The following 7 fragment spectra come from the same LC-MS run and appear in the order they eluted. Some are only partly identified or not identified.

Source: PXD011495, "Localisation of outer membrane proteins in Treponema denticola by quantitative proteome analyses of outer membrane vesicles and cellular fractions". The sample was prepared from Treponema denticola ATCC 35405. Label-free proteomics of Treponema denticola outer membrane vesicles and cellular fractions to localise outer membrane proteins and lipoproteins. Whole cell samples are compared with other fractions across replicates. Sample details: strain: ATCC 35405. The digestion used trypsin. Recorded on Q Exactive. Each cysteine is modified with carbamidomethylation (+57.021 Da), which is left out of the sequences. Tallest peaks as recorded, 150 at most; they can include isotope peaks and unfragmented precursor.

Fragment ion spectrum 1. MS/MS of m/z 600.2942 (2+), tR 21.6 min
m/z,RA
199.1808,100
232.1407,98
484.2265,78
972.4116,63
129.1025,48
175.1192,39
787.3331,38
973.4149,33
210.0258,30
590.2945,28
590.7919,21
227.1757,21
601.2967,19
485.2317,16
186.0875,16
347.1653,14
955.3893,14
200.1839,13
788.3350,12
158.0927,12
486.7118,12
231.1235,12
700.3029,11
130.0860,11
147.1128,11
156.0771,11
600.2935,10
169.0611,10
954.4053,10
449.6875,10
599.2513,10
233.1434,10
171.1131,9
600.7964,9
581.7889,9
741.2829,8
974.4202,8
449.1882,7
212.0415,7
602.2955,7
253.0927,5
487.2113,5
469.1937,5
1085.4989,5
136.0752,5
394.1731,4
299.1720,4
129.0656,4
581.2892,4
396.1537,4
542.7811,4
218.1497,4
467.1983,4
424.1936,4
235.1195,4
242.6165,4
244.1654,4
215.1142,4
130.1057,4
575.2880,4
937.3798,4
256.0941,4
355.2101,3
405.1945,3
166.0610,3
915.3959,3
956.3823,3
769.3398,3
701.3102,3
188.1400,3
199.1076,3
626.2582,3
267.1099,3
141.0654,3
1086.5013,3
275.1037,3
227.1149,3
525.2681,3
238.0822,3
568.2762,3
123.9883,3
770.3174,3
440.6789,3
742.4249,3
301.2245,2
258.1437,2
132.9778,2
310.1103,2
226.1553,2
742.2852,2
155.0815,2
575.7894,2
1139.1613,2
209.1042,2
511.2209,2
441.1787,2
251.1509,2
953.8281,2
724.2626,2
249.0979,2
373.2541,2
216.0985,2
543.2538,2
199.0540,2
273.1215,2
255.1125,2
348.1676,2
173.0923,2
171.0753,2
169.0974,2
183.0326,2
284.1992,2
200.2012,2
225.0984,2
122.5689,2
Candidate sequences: {"IIGQSTDHDGR via the M+1 peak": 0.99}
Explained intensity: 61%; Bond coverage: 9 of 10; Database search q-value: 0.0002; From protein: Glycine cleavage system P protein, subunit 1 (gcvP1, Q73M84); Residues: 288-298; Observed mass: 1198.574 Da (M+1 peak)
Annotation:
ion	m/z
y1-NH3+	158.0927
internal IG	171.1131
y1+	175.1192
internal GQ	186.0875
a2+	199.1808
a2+ M+1	200.1839
y2-NH3+	215.1142
internal QS	216.0985
internal DH-CO	225.0984
b2+	227.1757
y2+	232.1407
y2+ M+1	233.1434
internal DH	253.0927
internal GQS	273.1215
b3+	284.1992
internal IGQ	299.1720
y3+	347.1653
y3+ M+1	348.1676
y7++	394.1731
y8-NH3++	449.6875
y4-NH3+	467.1983
y4+	484.2265
y4+ M+1	485.2317
y9++	486.7118
y9++ M+1	487.2113
y10++	543.2538
y6+	700.3029
y6+ M+1	701.3102
y7+	787.3331
y7+ M+1	788.3350
y8+	915.3959
y9-H2O+	954.4053
y9-NH3+	955.3893
y9+	972.4116
y9+ M+1	973.4149
y9+ M+2	974.4202
y10+	1085.4989
y10+ M+1	1086.5013

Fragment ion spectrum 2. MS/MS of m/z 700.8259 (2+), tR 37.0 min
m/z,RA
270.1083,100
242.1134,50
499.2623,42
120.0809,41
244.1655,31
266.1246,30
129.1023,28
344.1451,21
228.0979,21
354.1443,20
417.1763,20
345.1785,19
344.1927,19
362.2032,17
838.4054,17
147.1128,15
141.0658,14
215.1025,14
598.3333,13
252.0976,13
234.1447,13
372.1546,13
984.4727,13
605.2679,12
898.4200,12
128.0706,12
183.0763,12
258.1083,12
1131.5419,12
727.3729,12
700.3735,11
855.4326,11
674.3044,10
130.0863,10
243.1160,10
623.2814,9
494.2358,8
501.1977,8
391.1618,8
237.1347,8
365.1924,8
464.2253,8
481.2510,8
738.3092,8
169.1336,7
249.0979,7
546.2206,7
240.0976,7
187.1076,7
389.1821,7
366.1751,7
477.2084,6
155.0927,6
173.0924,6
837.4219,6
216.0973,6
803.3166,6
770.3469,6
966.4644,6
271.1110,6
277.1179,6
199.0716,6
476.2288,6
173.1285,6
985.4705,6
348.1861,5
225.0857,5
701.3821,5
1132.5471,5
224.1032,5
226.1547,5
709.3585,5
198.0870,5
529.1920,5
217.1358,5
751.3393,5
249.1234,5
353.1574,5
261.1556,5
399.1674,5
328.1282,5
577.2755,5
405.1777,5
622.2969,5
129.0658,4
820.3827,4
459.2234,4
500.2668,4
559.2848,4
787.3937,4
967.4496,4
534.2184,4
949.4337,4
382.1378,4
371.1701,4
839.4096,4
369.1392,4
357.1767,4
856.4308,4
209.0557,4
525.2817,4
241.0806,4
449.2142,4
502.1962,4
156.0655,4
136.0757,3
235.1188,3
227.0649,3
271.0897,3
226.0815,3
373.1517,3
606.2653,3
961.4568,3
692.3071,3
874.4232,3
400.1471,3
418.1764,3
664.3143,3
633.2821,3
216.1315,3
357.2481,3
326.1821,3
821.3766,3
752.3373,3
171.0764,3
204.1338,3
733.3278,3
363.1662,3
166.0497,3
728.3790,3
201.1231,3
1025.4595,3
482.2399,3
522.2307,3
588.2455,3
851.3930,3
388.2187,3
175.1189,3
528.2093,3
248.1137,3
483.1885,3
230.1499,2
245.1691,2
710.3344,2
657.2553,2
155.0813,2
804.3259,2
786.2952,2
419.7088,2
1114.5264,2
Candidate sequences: {"(+26.02)-ENFEQEVHQSK": 0.90}
Explained intensity: 60%; Bond coverage: 10 of 10; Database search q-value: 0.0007; From protein: Thioredoxin (trxA, Q73PQ3); Residues: 7-17; Observed mass: 1399.637 Da
Annotation:
ion	m/z
immonium F	120.0809
a1+	128.0706
y1-H2O+	129.1023
y1-NH3+	130.0863
y1+	147.1128
b1+	156.0655
internal QS-H2O	198.0870
internal QS	216.0973
y2-H2O+	216.1315
y2+	234.1447
internal VH	237.1347
internal EQ-H2O	240.0976
a2+	242.1134
a2+ M+1	243.1160
internal FE-CO	249.1234
b2-H2O+	252.0976
internal EQ	258.1083
internal HQ	266.1246
b2+	270.1083
b2+ M+1	271.1110
internal FE	277.1179
y3-H2O+	344.1927
y3-NH3+	345.1785
internal HQS	353.1574
internal QEV	357.1767
y3+	362.2032
internal VHQ	365.1924
internal EVH	366.1751
internal NFE-H2O	373.1517
a3+	389.1821
internal NFE	391.1618
b3-H2O+	399.1674
b3-NH3+	400.1471
internal FEQ	405.1777
b3+	417.1763
b3+ M+1	418.1764
y7-NH3++	419.7088
y4-H2O+	481.2510
y4-NH3+	482.2399
internal QEVH	494.2358
y4+	499.2623
y4+ M+1	500.2668
b4-H2O+	528.2093
b4-NH3+	529.1920
internal FEQE	534.2184
b4+	546.2206
y5+	598.3333
b5-NH3+	657.2553
precursor-NH3++	692.3071
y6-H2O+	709.3585
y6+	727.3729
y6+ M+1	728.3790
b6-NH3+	786.2952
b6+	803.3166
b6+ M+1	804.3259
y7-H2O+	837.4219
y7-NH3+	838.4054
y7-NH3+ M+1	839.4096
y7+	855.4326
y7+ M+1	856.4308
y8-H2O+	966.4644
y8-NH3+	967.4496
y8+	984.4727
y8+ M+1	985.4705
y9+	1131.5419
y9+ M+1	1132.5471

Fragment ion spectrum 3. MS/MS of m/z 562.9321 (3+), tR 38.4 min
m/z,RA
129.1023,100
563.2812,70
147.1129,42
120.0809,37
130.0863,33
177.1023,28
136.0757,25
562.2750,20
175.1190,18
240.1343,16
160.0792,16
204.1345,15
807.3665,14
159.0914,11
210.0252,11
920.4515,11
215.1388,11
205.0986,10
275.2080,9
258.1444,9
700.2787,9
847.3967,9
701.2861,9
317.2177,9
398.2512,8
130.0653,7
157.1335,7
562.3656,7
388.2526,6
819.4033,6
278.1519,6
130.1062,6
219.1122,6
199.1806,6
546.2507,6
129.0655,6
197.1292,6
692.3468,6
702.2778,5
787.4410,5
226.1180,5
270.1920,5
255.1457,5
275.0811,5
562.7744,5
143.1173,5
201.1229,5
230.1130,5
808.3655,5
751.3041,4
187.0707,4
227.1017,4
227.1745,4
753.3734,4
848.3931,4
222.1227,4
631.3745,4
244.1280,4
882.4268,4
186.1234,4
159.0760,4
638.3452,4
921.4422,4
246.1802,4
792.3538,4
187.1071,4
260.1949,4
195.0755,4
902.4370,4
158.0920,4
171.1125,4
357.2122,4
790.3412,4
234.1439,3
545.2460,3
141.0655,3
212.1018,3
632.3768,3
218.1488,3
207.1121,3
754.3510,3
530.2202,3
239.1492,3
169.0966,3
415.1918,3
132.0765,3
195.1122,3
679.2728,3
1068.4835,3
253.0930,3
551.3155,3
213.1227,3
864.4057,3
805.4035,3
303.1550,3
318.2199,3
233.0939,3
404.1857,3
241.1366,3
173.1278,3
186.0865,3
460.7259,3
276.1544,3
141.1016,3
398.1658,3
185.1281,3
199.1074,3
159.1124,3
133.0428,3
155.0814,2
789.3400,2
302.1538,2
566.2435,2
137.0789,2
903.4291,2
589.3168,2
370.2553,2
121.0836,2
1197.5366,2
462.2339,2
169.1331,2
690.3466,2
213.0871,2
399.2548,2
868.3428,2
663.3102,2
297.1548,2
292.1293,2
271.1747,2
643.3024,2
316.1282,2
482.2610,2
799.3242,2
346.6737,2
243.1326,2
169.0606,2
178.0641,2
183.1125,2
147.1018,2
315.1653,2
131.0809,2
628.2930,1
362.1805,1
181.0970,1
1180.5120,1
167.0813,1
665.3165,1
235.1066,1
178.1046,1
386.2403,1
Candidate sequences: {"MTQKEWEDSFEKK via the M+1 peak": 0.98}
Explained intensity: 29%; Bond coverage: 10 of 12; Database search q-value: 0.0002; From protein: Uncharacterized protein (TDE_0503, Q73QE0); Residues: 13-25; Observed mass: 1685.774 Da (M+1 peak)
Annotation:
ion	m/z
immonium F	120.0809
immonium F M+1	121.0836
y1-H2O+	129.1023
y1-NH3+	130.0863
y1-H2O+ M+1	130.1062
y1+	147.1129
immonium W	159.0914
a2+	205.0986
b2+	233.0939
y2+	275.2080
y3-H2O+	386.2403
y4+	551.3155
y5+	638.3452
y10++	663.3102
y6+	753.3734
y7-H2O+	864.4057
y7+	882.4268
y8+	1068.4835
y9-NH3+	1180.5120
y9+	1197.5366

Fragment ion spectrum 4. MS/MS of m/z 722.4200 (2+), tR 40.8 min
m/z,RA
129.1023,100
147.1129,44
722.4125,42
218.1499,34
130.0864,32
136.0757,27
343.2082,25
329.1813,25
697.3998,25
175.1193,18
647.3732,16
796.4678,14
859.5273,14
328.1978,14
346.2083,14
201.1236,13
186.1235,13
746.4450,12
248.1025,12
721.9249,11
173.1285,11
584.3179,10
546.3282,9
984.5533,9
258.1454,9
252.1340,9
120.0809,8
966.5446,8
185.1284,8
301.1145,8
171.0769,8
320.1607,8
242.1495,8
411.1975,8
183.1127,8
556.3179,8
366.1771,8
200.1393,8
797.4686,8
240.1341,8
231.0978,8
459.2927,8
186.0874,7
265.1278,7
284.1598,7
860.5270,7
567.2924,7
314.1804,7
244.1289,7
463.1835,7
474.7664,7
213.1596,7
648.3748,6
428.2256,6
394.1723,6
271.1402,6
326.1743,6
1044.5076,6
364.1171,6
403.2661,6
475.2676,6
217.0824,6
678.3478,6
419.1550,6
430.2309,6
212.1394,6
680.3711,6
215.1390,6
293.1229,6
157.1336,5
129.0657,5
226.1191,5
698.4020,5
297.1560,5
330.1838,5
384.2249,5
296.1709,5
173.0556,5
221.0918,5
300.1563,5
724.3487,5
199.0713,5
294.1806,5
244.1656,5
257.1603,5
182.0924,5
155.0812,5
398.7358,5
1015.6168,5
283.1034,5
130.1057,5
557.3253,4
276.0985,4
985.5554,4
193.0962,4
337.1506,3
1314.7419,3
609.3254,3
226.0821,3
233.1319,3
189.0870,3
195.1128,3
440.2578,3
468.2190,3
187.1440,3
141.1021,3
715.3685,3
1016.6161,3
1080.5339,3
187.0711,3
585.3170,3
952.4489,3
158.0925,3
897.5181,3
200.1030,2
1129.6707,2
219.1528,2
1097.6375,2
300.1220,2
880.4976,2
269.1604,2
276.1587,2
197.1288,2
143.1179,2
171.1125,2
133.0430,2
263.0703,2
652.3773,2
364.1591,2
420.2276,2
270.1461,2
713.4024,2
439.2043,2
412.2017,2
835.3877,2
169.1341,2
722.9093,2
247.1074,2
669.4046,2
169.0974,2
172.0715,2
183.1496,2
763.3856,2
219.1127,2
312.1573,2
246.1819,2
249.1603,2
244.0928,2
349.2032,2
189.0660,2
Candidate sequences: {"KGQNGVLVTSLQAK via the M+1 peak": 0.99}
Explained intensity: 53%; Bond coverage: 12 of 13; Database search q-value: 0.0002; From protein: Trypsin domain/PDZ domain protein (TDE_2300, Q73KB9); Residues: 423-436; Observed mass: 1442.825 Da (M+1 peak)
Annotation:
ion	m/z
y1-H2O+	129.1023
y1-NH3+	130.0864
y1-H2O+ M+1	130.1057
y1+	147.1129
b2-NH3+	169.0974
b2+	186.1235
y2-H2O+	200.1393
y2-NH3+	201.1236
y2+	218.1499
y2+ M+1	219.1528
internal NGV	271.1402
b3-H2O+	296.1709
b3-NH3+	297.1560
b3+	314.1804
y3-H2O+	328.1978
y3-NH3+	329.1813
y3-NH3+ M+1	330.1838
y3+	346.2083
b7++	349.2032
internal NGVL	384.2249
b8++	398.7358
b4-NH3+	411.1975
b4-NH3+ M+1	412.2017
b4+	428.2256
internal TSLQ	430.2309
b9-H2O++	440.2578
y4+	459.2927
b5-NH3+	468.2190
y5+	546.3282
a6+	556.3179
a6+ M+1	557.3253
b6-NH3+	567.2924
b6+	584.3179
b6+ M+1	585.3170
y6+	647.3732
y6+ M+1	648.3748
a7+	669.4046
b7-NH3+	680.3711
b7+	697.3998
b7+ M+1	698.4020
precursor-NH3++	713.4024
precursor++	721.9249
y7+	746.4450
b8+	796.4678
b8+ M+1	797.4686
y8+	859.5273
y8+ M+1	860.5270
b9-NH3+	880.4976
b9+	897.5181
b10-H2O+	966.5446
b10+	984.5533
b10+ M+1	985.5554
y10+	1015.6168
y10+ M+1	1016.6161
b11+	1097.6375
y11+	1129.6707
y13+	1314.7419

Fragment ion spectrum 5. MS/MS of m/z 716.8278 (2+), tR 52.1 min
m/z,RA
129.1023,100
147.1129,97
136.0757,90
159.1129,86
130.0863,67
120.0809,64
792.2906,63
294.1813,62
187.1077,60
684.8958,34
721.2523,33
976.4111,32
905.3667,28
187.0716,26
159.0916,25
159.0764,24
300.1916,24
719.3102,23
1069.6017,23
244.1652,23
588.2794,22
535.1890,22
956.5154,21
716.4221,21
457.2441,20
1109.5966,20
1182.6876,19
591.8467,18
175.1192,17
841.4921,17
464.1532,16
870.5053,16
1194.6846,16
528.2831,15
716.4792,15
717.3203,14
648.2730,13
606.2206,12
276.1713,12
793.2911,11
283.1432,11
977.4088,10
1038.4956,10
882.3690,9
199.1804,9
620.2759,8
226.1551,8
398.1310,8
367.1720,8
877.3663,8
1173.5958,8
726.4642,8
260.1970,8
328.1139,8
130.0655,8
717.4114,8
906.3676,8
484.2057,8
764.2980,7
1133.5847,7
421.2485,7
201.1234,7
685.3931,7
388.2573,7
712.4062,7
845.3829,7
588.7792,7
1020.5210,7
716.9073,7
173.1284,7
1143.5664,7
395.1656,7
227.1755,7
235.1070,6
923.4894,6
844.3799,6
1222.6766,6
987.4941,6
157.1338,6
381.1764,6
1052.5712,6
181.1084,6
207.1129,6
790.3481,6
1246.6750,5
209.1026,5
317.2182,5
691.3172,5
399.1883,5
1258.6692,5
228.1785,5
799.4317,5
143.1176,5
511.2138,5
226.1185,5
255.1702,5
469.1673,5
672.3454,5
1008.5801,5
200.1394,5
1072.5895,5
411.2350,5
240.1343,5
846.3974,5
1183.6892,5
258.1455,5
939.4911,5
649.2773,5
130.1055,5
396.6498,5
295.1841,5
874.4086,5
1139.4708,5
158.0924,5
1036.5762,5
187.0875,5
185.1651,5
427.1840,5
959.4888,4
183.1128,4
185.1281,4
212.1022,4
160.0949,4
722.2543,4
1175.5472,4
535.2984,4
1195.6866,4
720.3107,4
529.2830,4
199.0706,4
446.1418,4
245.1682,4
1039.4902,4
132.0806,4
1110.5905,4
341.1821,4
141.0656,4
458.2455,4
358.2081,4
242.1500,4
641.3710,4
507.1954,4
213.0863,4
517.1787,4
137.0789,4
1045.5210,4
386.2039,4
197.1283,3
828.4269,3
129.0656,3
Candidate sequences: {"DAAHD(-18.01)GGDAIAYFK": 0.55, "DAAHDGGD(-18.01)AIAYFK": 0.30, "something unlisted": 0.15}
Same sequence; the site is what is uncertain.
From protein: Flagellar filament outer layer protein (flaA, Q73M00); Residues: 264-277; Observed mass: 1431.641 Da
Annotation for the first candidate:
ion	m/z
immonium F	120.0809
y1-H2O+	129.1023
y1-NH3+	130.0863
y1-H2O+ M+1	130.1055
immonium Y	136.0757
immonium Y M+1	137.0789
y1+	147.1129
internal AI-CO	157.1338
a2+	159.0764
internal AH-CO	181.1084
internal AI	185.1281
b2+	187.0716
internal AY-CO	207.1129
internal AH	209.1026
internal AY	235.1070
y2-H2O+	276.1713
y2+	294.1813
y2+ M+1	295.1841
a4+	367.1720
b4+	395.1656
b9++	396.6498
y3+	457.2441
y3+ M+1	458.2455
y4+	528.2831
y4+ M+1	529.2830
y11++	588.2794
y11++ M+1	588.7792
b7+	606.2206
y5+	641.3710
y6+	712.4062
b8+	721.2523
b8+ M+1	722.2543
a9+	764.2980
b9+	792.2906
b9+ M+1	793.2911
b10+	905.3667
b10+ M+1	906.3676
b11+	976.4111
b11+ M+1	977.4088
y10+	1038.4956
y10+ M+1	1039.4902
b12+	1139.4708
y11+	1175.5472

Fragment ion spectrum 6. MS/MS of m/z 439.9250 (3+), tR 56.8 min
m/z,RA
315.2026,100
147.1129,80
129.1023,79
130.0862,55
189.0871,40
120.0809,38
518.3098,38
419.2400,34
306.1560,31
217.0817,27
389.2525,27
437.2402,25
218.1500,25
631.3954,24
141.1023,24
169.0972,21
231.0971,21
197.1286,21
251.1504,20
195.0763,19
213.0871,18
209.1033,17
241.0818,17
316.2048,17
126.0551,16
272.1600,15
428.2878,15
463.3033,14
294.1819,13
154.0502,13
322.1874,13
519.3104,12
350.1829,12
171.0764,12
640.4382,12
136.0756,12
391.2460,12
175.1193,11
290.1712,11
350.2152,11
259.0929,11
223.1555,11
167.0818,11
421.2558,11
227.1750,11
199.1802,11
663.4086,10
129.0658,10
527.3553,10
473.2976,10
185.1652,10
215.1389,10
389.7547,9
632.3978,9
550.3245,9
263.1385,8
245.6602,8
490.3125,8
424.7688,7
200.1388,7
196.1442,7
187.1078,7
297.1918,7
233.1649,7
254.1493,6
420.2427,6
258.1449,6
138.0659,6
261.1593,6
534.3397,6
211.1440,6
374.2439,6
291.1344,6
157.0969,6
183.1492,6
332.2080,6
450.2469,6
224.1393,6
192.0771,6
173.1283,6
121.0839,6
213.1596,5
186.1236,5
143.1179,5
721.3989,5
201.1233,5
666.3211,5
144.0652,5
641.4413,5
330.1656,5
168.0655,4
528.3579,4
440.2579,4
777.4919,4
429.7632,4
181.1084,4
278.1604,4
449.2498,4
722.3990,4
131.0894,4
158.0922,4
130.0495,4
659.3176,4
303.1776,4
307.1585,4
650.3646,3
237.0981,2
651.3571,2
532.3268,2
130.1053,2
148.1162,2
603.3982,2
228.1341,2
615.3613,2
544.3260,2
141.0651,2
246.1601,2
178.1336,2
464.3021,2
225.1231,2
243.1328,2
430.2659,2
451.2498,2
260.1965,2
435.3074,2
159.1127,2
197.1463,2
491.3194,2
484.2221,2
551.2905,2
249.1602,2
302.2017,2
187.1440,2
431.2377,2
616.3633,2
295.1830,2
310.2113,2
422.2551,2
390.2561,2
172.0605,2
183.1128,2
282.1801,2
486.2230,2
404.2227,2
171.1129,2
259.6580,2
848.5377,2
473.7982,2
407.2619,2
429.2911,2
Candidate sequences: {"EELPAHLVIPAK via the M+1 peak": 0.99}
Explained intensity: 49%; Bond coverage: 10 of 11; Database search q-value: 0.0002; From protein: Surface antigen BspA, putative (TDE_2258, Q73KG0); Residues: 78-89; Observed mass: 1316.753 Da (M+1 peak)
Annotation:
ion	m/z
y1-H2O+	129.1023
y1-NH3+	130.0862
y1-H2O+ M+1	130.1053
y1-NH3+ M+1	131.0894
y1+	147.1129
y1+ M+1	148.1162
y2-H2O+	200.1388
y2-NH3+	201.1233
y2+	218.1500
a2+	231.0971
b2-H2O+	241.0818
b2+	259.0929
internal LPA	282.1801
y3-H2O+	297.1918
internal PAH	306.1560
internal PAH M+1	307.1585
internal VIP	310.2113
y3+	315.2026
y3+ M+1	316.2048
internal AHL	322.1874
y7++	389.2525
y7++ M+1	389.7547
y7++ M+2	390.2561
internal LPAH	419.2400
internal LPAH M+1	420.2427
internal AHLV	421.2558
internal AHLV M+1	422.2551
y8++	424.7688
y4+	428.2878
y4+ M+1	429.2911
internal HLVI	463.3033
internal HLVI M+1	464.3021
y9++	473.2976
y9++ M+1	473.7982
internal PAHLV	518.3098
internal PAHLV M+1	519.3104
y5+	527.3553
y5+ M+1	528.3579
internal PAHLVI	631.3954
internal PAHLVI M+1	632.3978
y6+	640.4382
y6+ M+1	641.4413
b6-H2O+	659.3176
y7+	777.4919
y8+	848.5377

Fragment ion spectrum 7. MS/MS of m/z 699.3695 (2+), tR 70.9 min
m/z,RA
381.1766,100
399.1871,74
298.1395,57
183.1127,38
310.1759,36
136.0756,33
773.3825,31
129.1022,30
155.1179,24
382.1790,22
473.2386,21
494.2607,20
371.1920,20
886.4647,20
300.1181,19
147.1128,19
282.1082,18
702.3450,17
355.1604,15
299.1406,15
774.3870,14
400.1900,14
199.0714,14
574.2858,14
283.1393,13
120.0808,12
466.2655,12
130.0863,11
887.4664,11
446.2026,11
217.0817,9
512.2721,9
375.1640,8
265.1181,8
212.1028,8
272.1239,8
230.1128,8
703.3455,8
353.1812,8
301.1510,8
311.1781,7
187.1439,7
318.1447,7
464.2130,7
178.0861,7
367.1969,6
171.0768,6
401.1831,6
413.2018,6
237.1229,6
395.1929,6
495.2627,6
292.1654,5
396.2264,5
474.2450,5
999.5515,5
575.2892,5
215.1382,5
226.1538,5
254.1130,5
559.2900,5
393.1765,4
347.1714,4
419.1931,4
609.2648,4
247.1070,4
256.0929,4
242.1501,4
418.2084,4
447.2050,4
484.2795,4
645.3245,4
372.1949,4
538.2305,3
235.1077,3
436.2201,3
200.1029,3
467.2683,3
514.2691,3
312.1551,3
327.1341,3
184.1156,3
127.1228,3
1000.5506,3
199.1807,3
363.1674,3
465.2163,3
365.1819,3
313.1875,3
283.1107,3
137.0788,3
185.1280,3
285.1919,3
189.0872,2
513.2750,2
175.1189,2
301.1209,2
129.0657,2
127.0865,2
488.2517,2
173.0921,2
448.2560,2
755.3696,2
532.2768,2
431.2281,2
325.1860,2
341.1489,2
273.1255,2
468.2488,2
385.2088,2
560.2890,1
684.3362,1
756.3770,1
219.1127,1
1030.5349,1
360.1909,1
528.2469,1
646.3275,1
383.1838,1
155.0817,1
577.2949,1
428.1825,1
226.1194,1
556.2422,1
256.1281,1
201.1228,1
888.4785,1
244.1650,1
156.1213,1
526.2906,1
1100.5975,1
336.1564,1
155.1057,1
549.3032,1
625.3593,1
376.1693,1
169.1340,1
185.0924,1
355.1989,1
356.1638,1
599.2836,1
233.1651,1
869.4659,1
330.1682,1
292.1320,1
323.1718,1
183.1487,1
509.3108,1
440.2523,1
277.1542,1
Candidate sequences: {"(+26.02)-VGDTLIAGATYYK": 0.90}
Explained intensity: 73%; Bond coverage: 11 of 12; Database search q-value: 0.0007; From protein: Major outer sheath protein (TDE_0405, F7IWF6); Residues: 215-227; Observed mass: 1396.724 Da
Annotation:
ion	m/z
internal AG	129.0657
y1-H2O+	129.1022
y1-NH3+	130.0863
immonium Y	136.0756
immonium Y M+1	137.0788
y1+	147.1128
internal AT-H2O	155.0817
a2+	155.1179
a2+ M+1	156.1213
internal AT	173.0921
b2+	183.1127
b2+ M+1	184.1156
internal IA	185.1280
internal TL-CO	187.1439
internal DT-CO	189.0872
internal DT-H2O	199.0714
internal AGA	200.1029
internal GAT-H2O	212.1028
internal TL	215.1382
internal DT	217.0817
internal GAT	230.1128
internal TY-CO	237.1229
internal IAG	242.1501
internal TY-H2O	247.1070
internal TY	265.1181
y2-H2O+	292.1654
b3+	298.1395
internal YY-CO	299.1406
internal AGAT	301.1510
y2+	310.1759
y2+ M+1	311.1781
internal DTL-H2O	312.1551
internal IAGA	313.1875
internal ATY-H2O	318.1447
internal YY	327.1341
internal DTL	330.1682
internal ATY	336.1564
a4+	371.1920
a4+ M+1	372.1949
b4-H2O+	381.1766
b4-H2O+ M+1	382.1790
b4-H2O+ M+2	383.1838
internal GATY	393.1765
b4+	399.1871
b4+ M+1	400.1900
internal TYY	428.1825
y3+	473.2386
y3+ M+1	474.2450
a5+	484.2795
b5-H2O+	494.2607
b5-H2O+ M+1	495.2627
b5+	512.2721
b5+ M+1	513.2750
y4+	574.2858
y4+ M+1	575.2892
b6+	625.3593
y5+	645.3245
y5+ M+1	646.3275
y6-H2O+	684.3362
y6+	702.3450
y6+ M+1	703.3455
y7-H2O+	755.3696
y7-H2O+ M+1	756.3770
y7+	773.3825
y7+ M+1	774.3870
y8+	886.4647
y8+ M+1	887.4664
y9+	999.5515
y9+ M+1	1000.5506
y10+	1100.5975